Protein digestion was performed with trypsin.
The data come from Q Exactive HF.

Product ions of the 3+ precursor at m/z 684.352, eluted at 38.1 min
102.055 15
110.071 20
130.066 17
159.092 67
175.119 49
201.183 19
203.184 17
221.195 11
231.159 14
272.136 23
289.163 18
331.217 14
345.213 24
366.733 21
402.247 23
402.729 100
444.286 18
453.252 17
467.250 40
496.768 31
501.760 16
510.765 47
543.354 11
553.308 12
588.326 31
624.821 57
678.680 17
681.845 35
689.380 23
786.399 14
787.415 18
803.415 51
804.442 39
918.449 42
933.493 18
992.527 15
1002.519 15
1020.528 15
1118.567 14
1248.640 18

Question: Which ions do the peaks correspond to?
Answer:
102.055  imm. E
159.092  imm. W
175.119  y1
231.159  b1++
272.136  y2-NH3
289.163  y2
345.213  b3++
402.247  y3
402.729  b4++
467.250  b5++
501.760  b6-H2O++
510.765  b6++
543.354  b2-NH3
588.326  y4
624.821  b8++
678.680  parent-NH3+++
681.845  b9++
689.380  y5
786.399  y6-NH3
787.415  b4-NH3
803.415  y6
804.442  b4
918.449  y7
933.493  b5
992.527  a6
1002.519  b6-H2O
1020.528  b6
1118.567  y9
1248.640  b8

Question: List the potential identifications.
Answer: (itraq8)-RVEDESLDNTWLNR
Posterior probability: 0.99

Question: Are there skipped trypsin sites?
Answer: The sequence shows 1: after R1.